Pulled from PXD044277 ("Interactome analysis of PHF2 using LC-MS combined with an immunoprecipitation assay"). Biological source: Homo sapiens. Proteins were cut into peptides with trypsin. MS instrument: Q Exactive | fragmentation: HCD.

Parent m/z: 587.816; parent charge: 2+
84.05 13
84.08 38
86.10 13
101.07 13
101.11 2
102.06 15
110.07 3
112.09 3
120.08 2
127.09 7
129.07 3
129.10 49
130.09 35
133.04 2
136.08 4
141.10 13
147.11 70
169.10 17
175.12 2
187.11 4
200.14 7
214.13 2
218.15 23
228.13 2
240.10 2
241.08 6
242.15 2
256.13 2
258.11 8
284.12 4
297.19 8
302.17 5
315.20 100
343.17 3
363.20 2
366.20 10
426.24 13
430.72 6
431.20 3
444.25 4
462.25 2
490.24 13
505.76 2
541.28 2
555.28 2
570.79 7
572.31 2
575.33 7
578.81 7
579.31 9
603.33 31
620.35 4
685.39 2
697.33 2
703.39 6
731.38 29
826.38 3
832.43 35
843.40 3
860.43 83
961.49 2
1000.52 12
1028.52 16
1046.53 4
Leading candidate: [+57.0215]-REFIQEPAK, probability 75%; RE[+57.0215]FIQEPAK, probability 5%
Same sequence; the site is what is uncertain.
Protein match: Protein arginine N-methyltransferase 5 (PRMT5, O14744)
Position in protein: 52-60
Peak identities (best match): {"147.11": "y1", "218.15": "y2", "315.20": "y3", "444.25": "y4", "572.31": "y5", "685.39": "y6", "961.49": "y8", "214.13": "b1", "343.17": "b2", "490.24": "b3", "603.33": "b4", "302.17": "b4^2", "731.38": "b5", "366.20": "b5^2", "860.43": "b6", "430.72": "b6^2", "1028.52": "b8", "129.10": "y1-H2O", "130.09": "y1-NH3", "200.14": "y2-H2O", "297.19": "y3-H2O", "426.24": "y4-H2O", "555.28": "y5-NH3", "843.40": "b6-NH3", "505.76": "b8-H2O^2", "462.25": "a3", "575.33": "a4", "703.39": "a5", "832.43": "a6", "1000.52": "a8", "578.81": "precursor-H2O^2", "579.31": "precursor-NH3^2", "141.10": "PA-CO internal", "169.10": "PA internal", "240.10": "QE-H2O internal", "242.15": "IQ internal", "258.11": "QE internal", "84.05": "imm(E-H2O)", "84.08": "imm(K-NH3)", "86.10": "imm(L/I)", "101.07": "imm(Q)", "101.11": "imm(K)", "102.06": "imm(E)", "112.09": "imm(R-NH3)", "120.08": "imm(F)"}